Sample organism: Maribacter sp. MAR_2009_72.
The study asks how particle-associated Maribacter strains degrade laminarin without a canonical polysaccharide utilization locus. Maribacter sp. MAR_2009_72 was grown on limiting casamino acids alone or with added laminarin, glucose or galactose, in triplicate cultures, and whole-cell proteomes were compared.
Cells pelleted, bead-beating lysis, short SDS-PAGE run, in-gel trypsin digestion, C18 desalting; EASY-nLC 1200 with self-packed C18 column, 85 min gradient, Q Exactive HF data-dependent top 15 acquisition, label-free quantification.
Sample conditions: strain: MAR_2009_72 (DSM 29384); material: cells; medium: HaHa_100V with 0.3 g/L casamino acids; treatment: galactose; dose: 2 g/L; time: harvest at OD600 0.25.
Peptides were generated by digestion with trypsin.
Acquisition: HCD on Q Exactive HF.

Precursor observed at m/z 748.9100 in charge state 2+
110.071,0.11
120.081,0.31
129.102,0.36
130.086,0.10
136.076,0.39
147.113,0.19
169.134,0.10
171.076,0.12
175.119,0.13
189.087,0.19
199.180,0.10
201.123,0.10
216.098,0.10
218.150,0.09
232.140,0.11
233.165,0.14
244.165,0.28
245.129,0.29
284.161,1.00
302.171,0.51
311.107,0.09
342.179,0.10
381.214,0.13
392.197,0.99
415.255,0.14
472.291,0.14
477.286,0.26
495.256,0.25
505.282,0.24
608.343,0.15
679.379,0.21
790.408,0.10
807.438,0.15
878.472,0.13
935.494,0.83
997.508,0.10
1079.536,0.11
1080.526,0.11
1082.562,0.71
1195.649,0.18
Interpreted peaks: y1 +K (147.113), y2 +A (218.150), y3 +Y (381.214), y4 +N (495.256), y5 +L (608.343), y6 +A (679.379), y7 +Q (807.438), y8 +A (878.472), y9 +G (935.494), y10 +F (1082.562), y11 +L (1195.649), b2 +TS (189.087), b3 +L (302.171), b4 +L (415.255), y1-H2O (129.102), y1-NH3 (130.086), y2-NH3 (201.123), y7-NH3 (790.408), b2-H2O (171.076), b3-H2O (284.161), Imm-F (120.081), Imm-Y (136.076)
Assignment: TSLLFGAQALNYAK (99%)
Mods: none
Chemical formula: C69H109N17O20
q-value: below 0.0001
Precursor neutral mass: 1495.805 Da
Residues the ladder does not order: T1-S2